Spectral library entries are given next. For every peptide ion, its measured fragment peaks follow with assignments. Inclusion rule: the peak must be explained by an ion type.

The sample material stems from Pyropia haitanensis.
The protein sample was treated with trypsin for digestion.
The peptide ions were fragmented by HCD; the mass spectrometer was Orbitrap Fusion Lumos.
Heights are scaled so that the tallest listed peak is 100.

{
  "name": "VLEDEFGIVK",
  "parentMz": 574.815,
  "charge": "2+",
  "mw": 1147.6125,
  "mz": [120.0804, 129.1024, 130.0862, 143.1168, 147.1125, 171.1113, 185.1649, 213.1599, 215.1395, 243.1336, 245.0770, 246.1807, 342.2089, 358.1594, 359.2686, 416.2891, 449.1681, 563.3560, 692.3936, 790.3665, 807.4266, 918.4563, 936.4690, 1049.5488],
  "ab": [5, 4, 3, 4, 7, 2, 87, 28, 7, 7, 2, 13, 2, 3, 5, 13, 5, 13, 12, 3, 38, 17, 100, 29],
  "assignment": ["F immonium", "y1-H2O", "y1-NH3", "int GI-CO", "y1", "int GI", "a2", "b2", "int LE-CO", "int LE", "int ED", "y2", "b3", "int LED", "y3", "y4", "int DEFG", "y5", "y6", "b7", "y7", "y8-H2O", "y8", "y9"]
}
P(correct): 99%